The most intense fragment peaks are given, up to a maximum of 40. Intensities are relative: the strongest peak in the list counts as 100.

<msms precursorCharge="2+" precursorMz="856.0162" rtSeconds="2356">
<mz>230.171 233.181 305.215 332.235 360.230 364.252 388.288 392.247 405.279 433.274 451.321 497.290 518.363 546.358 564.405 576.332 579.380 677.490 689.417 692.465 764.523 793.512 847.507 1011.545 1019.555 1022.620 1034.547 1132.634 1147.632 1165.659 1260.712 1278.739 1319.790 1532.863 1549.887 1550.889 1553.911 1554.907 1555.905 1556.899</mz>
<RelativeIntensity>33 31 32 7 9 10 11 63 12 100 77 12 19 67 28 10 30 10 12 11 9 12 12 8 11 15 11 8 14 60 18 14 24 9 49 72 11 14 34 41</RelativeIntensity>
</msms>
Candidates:
  (+304.21)-QLPGSMTIQK(+304.21)	highly likely
PTMs: a TMTpro tag on the N-terminus and a TMTpro tag on K10; Chemical formula: C63[13C]14H133N15[15N]4O21S; Precursor error: +10.7 ppm; Share of listed intensity explained: 45%; Bonds covered: 6 of 9; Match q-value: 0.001; Protein: Tubulin-specific chaperone E (TBCE, Q15813); Residues: 464-473; Species: Homo sapiens; Residues whose order the peaks leave open: P3-M6
Fragment matches: 305.215: tag ion, 405.279: a1, 433.274: b1, 451.321: y1, 497.290: y6-18^2, 518.363: a2, 546.358: b2, 579.380: y2, 692.465: y3, 793.512: y4, 1019.555: b7, 1132.634: b8, 1165.659: y8, 1278.739: y9

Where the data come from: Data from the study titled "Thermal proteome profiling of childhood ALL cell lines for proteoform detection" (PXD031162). Biological source: Homo sapiens. Sample conditions: material: cells; health: childhood B cell precursor acute lymphoblastic leukemia; extract: soluble protein after heat treatment; fraction: 57. Digestion: trypsin. The instrument was Q Exactive HF, and the fragmentation method was HCD.